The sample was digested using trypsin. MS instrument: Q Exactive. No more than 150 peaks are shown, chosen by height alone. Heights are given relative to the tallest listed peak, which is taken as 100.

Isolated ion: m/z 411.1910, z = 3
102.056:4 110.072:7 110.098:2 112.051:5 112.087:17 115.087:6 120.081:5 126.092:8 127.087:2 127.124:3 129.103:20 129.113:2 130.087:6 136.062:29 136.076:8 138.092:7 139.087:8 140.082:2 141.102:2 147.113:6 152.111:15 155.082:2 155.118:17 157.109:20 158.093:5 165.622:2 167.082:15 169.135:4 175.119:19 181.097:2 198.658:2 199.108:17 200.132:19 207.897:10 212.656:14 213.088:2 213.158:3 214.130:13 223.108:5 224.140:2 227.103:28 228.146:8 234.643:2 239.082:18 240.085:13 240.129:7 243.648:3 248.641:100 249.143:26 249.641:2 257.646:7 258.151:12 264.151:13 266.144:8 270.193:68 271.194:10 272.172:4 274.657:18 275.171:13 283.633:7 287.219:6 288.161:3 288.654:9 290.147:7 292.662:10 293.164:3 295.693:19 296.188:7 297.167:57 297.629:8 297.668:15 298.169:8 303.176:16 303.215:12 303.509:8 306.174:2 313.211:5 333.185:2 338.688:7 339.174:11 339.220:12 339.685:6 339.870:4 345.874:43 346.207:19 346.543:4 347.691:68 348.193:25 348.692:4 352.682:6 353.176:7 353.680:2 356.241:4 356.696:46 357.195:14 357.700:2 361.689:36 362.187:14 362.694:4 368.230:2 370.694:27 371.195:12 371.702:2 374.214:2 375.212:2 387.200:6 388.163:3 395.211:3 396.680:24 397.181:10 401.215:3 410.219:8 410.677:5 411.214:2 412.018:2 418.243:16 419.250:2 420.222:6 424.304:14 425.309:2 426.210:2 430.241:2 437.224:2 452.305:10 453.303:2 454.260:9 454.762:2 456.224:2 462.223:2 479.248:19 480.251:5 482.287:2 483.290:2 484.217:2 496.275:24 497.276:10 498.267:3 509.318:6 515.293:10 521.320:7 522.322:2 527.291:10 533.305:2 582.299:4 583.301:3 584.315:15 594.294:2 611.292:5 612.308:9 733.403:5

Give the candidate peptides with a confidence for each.
1. RLS(ph)IS(ph)PDRK, 99%

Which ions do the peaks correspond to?
Imm-R-NH3: 112.09
b2-NH3(2+): 127.09
y1-H2O: 129.10
a1: 129.11
y1-NH3: 130.09
y1: 147.11
y2(2+): 152.11
y4-NH3(2+): 249.64
y4(2+): 258.15
b2: 270.19
b2 isotope: 271.19
y5-H3PO4(2+): 292.66
y5-H3PO4(2+) isotope: 293.16
y2: 303.22
y3-NH3: 401.22
y3: 418.24
y3 isotope: 419.25
y4-NH3: 498.27
y4: 515.29
y5-H3PO4: 584.32